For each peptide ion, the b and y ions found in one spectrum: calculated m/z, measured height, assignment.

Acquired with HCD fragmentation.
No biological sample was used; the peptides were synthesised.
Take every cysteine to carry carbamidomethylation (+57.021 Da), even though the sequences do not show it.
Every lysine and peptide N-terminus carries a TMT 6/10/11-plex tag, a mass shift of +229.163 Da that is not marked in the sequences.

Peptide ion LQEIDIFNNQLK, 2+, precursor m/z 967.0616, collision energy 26
(343.254 0.42) (b1);
(376.276 0.72) (y1);
(471.313 0.27) (b2);
(489.360 0.21) (y2);
(600.355 0.44) (b3);
(617.418 0.13) (y3);
(713.440 0.36) (b4);
(731.461 0.22) (y4);
(795.938 0.04) (y11²⁺);
(828.466 1.00) (b5);
(845.504 0.29) (y5);
(941.551 0.45) (b6);
(992.573 0.47) (y6);
(1088.619 0.27) (b7);
(1105.657 0.73) (y7);
(1202.662 0.15) (b8);
(1220.684 0.41) (y8);
(1316.705 0.11) (b9);
(1333.768 0.28) (y9);
(1444.763 0.16) (b10);
(1462.810 0.17) (y10);
(1557.847 0.29) (b11);
(1590.869 0.26) (y11)

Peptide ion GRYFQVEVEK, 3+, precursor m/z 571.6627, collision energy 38
(222.150 0.20) (b2²⁺);
(287.192 0.02) (b1);
(302.697 0.04) (y3²⁺);
(303.682 0.06) (b3²⁺);
(376.276 0.68) (y1);
(377.216 0.14) (b4²⁺);
(441.245 0.47) (b5²⁺);
(443.293 0.05) (b2);
(490.779 0.19) (b6²⁺);
(505.318 0.87) (y2);
(555.301 1.00) (b7²⁺);
(604.387 0.74) (y3);
(604.835 0.20) (b8²⁺);
(669.356 0.22) (b9²⁺);
(733.429 0.55) (y4);
(753.424 0.07) (b4);
(832.498 0.20) (y5);
(881.483 0.08) (b5);
(960.556 0.03) (y6);
(980.552 0.05) (b6);
(1107.625 0.03) (y7);
(1109.594 0.12) (b7);
(1208.662 0.04) (b8);
(1270.688 0.02) (y8);
(1337.705 0.04) (b9)

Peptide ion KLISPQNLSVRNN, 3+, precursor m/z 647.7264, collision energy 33
(133.061 0.05) (y1);
(247.104 0.04) (y2);
(294.218 0.24) (b1²⁺);
(350.760 0.56) (b2²⁺);
(403.205 0.05) (y3);
(407.302 0.98) (b3²⁺);
(450.818 1.00) (b4²⁺);
(521.275 0.18) (y9²⁺);
(563.373 0.33) (b6²⁺);
(564.791 0.02) (y10²⁺);
(587.428 0.12) (b1);
(589.305 0.22) (y5);
(620.395 0.46) (b7²⁺);
(676.937 0.20) (b8²⁺);
(700.512 0.09) (b2);
(720.453 0.17) (b9²⁺);
(769.987 0.05) (b10²⁺);
(813.596 0.13) (b3);
(816.432 0.22) (y7);
(900.628 0.15) (b4);
(944.491 0.08) (y8);
(1041.544 0.33) (y9);
(1128.576 0.24) (y10);
(1241.660 0.06) (y11)

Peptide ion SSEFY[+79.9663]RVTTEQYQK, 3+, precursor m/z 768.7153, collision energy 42
(317.202 0.28) (b1);
(376.276 1.00) (y1);
(404.234 0.18) (b2);
(504.334 0.41) (y2);
(533.277 0.40) (b3);
(540.242 0.15) (b6²⁺);
(667.398 0.36) (y3);
(680.345 0.46) (b4);
(755.345 0.05) (b10²⁺);
(795.456 0.15) (y4);
(819.374 0.07) (b11²⁺);
(886.435 0.07) (y11²⁺);
(923.375 0.09) (b5);
(1126.594 0.10) (y7);
(1225.663 0.05) (y8)

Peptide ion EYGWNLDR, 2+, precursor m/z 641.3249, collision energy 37
(175.119 1.00) (y1);
(290.146 0.04) (y2);
(359.213 0.29) (b1);
(403.230 0.04) (y3);
(517.273 0.04) (y4);
(522.276 0.15) (b2);
(579.298 0.33) (b3);
(703.352 0.03) (y5);
(760.374 0.11) (y6);
(765.377 0.21) (b4);
(879.420 0.35) (b5);
(923.437 0.33) (y7);
(992.504 0.06) (b6);
(1107.531 0.28) (b7)

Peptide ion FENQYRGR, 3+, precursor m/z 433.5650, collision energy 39
(175.119 0.94) (y1);
(194.624 0.04) (y3²⁺);
(232.140 0.77) (y2);
(276.156 0.09) (y4²⁺);
(340.185 0.10) (y5²⁺);
(377.239 1.00) (b1);
(388.242 0.07) (y3);
(397.207 0.57) (y6²⁺);
(461.728 0.33) (y7²⁺);
(506.281 0.84) (b2);
(534.277 0.68) (b6²⁺);
(551.305 0.05) (y4);
(620.324 0.40) (b3);
(748.383 0.11) (b4)

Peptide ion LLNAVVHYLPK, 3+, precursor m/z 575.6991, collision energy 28
(237.168 0.01) (y2²⁺);
(376.276 0.07) (y1);
(443.771 0.26) (y5²⁺);
(473.328 1.00) (y2);
(488.811 0.83) (b7²⁺);
(493.305 0.05) (y6²⁺);
(570.342 0.82) (b8²⁺);
(586.413 0.35) (y3);
(626.884 0.48) (b9²⁺);
(641.418 0.10) (b4);
(740.487 0.17) (b5);
(749.476 0.24) (y4);
(839.555 0.30) (b6);
(886.535 0.06) (y5);
(976.614 0.01) (b7);
(985.603 0.01) (y6)

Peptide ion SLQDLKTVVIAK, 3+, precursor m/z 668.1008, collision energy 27
(317.202 0.03) (b1);
(376.276 0.06) (y1);
(430.286 0.03) (b2);
(447.313 0.12) (y2);
(558.345 0.02) (b3);
(560.397 0.14) (y3);
(572.361 0.15) (b6²⁺);
(608.923 0.05) (y7²⁺);
(622.884 0.15) (b7²⁺);
(659.465 0.24) (y4);
(665.465 1.00) (y8²⁺);
(672.419 0.56) (b8²⁺);
(673.372 0.36) (b4);
(721.953 0.28) (b9²⁺);
(722.979 0.09) (y9²⁺);
(758.534 0.06) (y5);
(778.495 0.15) (b10²⁺);
(787.008 0.04) (y10²⁺);
(814.013 0.07) (b11²⁺);
(843.550 0.04) (y11²⁺);
(859.581 0.07) (y6)

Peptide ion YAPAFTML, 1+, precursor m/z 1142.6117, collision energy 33
(263.142 0.05) (y2);
(393.234 0.69) (b1);
(464.271 1.00) (b2);
(561.323 0.09) (b3);
(632.361 0.31) (b4);
(679.348 0.12) (y6);
(750.385 0.07) (y7);
(779.429 0.30) (b5);
(880.477 0.22) (b6)

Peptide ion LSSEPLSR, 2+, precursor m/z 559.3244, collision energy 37
(175.119 1.00) (y1);
(262.151 0.05) (y2);
(343.254 0.13) (b1);
(430.286 0.06) (b2);
(472.288 0.60) (y4);
(517.318 0.38) (b3);
(646.361 0.93) (b4);
(688.362 0.07) (y6);
(743.414 0.11) (b5);
(775.394 0.23) (y7);
(856.498 0.11) (b6);
(943.530 0.32) (b7)

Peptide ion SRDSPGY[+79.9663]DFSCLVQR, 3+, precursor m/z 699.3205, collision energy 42
(175.119 0.98) (y1);
(237.155 0.18) (b2²⁺);
(258.169 0.03) (y4²⁺);
(294.669 1.00) (b3²⁺);
(303.178 0.31) (y2);
(317.202 0.10) (b1);
(338.184 0.25) (y5²⁺);
(386.711 0.04) (b5²⁺);
(402.246 0.33) (y3);
(415.222 0.23) (b6²⁺);
(515.330 0.27) (y4);
(536.737 0.21) (b7²⁺);
(588.330 0.23) (b3);
(594.250 0.85) (b8²⁺);
(667.784 0.18) (b9²⁺);
(675.361 0.44) (y5);
(711.300 0.16) (y11²⁺);
(762.393 0.69) (y6);
(791.316 0.15) (b11²⁺);
(829.437 0.04) (b6);
(847.858 0.06) (b12²⁺);
(909.461 0.53) (y7);
(1024.488 0.18) (y8);
(1187.493 0.06) (b8);
(1267.518 0.04) (y9);
(1324.539 0.10) (y10);
(1421.592 0.11) (y11)